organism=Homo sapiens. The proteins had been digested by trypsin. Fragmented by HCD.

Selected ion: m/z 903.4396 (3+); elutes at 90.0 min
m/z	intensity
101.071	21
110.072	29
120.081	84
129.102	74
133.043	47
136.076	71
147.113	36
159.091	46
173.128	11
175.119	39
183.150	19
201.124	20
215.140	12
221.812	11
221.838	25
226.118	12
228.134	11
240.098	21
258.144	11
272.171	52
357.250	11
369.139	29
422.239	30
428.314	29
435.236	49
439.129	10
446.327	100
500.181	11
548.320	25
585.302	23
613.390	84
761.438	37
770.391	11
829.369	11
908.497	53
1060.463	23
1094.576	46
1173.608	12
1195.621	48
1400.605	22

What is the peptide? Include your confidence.
VTRDEGGNQQDEAITWFNVIYPR
Est. probability: 0.99

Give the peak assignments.
mz,ion
101.071,immonium Q
120.081,immonium F
136.076,immonium Y
159.091,immonium W
173.128,a2
175.119,y1
201.124,b2
215.140,IT internal
272.171,y2
435.236,y3
548.320,y4
761.438,y6
829.369,b8
908.497,y7
1094.576,y8
1195.621,y9
1400.605,b13

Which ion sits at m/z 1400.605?
What appears at m/z 1400.605 is b13, namely the first 13 residues (VTRDEGGNQQDEA), charge 1+.

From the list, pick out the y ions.
y1, y2, y3, y4, y6, y7, y8 and y9.

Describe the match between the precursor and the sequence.
Since the calculated m/z is 903.4403, the error works out to -0.8 ppm.